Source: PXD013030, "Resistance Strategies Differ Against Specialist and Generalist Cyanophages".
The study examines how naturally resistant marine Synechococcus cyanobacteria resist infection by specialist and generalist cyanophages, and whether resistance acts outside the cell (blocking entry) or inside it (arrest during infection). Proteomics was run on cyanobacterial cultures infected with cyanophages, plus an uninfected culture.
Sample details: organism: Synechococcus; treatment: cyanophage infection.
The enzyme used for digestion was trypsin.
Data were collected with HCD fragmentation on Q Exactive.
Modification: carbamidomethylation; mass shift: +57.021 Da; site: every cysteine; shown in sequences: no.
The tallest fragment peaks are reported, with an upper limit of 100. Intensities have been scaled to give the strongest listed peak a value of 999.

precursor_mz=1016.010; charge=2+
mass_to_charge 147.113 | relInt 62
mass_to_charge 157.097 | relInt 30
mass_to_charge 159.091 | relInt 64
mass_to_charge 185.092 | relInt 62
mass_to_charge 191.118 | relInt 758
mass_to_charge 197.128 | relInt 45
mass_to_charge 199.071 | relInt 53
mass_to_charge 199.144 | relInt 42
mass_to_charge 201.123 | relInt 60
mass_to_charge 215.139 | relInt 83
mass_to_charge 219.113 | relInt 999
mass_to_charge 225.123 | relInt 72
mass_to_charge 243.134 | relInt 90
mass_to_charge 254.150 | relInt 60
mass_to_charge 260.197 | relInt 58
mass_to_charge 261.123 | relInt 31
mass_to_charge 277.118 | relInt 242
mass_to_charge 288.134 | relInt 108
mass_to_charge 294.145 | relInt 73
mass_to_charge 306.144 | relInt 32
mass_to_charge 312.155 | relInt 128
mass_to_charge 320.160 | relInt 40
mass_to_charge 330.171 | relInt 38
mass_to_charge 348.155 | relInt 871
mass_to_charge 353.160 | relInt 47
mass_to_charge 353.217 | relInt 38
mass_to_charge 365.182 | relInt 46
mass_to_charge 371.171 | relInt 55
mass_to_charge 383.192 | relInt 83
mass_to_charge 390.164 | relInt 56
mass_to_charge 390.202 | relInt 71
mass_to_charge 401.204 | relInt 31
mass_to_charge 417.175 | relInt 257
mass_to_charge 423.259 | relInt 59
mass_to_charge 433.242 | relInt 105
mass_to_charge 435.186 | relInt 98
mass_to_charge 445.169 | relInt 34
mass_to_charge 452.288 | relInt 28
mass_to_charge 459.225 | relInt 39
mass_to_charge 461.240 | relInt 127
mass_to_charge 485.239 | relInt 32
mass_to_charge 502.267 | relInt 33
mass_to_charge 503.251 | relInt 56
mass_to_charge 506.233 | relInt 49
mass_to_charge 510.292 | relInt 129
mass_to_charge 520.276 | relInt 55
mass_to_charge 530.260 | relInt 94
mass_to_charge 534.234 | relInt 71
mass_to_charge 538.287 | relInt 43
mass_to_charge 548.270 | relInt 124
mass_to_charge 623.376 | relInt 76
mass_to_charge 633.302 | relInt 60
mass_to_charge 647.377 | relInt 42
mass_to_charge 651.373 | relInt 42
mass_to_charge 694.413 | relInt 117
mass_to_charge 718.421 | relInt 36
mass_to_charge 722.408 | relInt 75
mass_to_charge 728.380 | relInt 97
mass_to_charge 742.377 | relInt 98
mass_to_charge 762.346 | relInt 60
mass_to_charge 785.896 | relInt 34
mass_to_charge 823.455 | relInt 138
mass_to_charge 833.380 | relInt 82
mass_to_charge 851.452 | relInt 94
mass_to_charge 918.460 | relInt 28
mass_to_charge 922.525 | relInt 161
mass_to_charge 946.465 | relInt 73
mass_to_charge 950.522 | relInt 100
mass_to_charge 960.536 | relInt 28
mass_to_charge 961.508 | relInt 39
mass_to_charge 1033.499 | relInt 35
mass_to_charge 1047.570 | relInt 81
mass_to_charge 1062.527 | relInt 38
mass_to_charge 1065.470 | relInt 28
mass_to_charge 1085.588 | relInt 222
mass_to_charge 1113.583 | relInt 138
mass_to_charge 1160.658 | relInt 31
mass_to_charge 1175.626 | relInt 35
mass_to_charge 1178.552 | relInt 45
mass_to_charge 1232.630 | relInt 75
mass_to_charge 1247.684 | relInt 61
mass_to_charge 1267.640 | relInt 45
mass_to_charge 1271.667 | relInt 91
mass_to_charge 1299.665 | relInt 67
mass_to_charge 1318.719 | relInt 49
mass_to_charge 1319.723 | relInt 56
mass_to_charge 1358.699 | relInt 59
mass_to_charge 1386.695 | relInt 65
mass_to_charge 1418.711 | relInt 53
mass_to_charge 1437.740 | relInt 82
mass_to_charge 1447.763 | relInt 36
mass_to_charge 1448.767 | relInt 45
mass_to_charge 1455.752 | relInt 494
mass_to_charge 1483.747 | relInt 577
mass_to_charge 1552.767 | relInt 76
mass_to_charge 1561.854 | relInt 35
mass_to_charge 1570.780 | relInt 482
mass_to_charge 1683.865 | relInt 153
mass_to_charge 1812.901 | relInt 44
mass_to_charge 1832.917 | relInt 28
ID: AFELSPSWYVEALN[Deamidated]YIK
Conf.: 99%
Other candidates: none in contention
Mods: deamidation on N14
Theoretical neutral mass: 2030.0037 Da
Observed mass: 2030.005 Da
Fragment assignments:
mz,ion
219.113,b2
348.155,b3
191.118,a2
1483.747,y12
1570.780,y13
277.118,FE internal
1683.865,y14
1113.583,y9
461.240,b4
548.270,b5
433.242,a4
950.522,y8
742.377,y12^2
530.260,b5-H2O
851.452,y7
243.134,EL internal
215.139,EL-CO internal
1552.767,y13-H2O
722.408,y6
225.123,EL-H2O internal
534.234,PSWY internal
390.202,FEL internal
1299.665,y10
1386.695,y11
159.091,imm. W
185.092,SP internal
147.113,y1
762.346,PSWYVE internal
201.123,LS internal
633.302,PSWYV internal
423.259,y3
260.197,y2
371.171,PSW internal
520.276,y4-H2O
353.160,PSW-H2O internal
1812.901,y15
538.287,y4
651.373,y5
320.160,a3
785.896,y13^2
157.097,SP-CO internal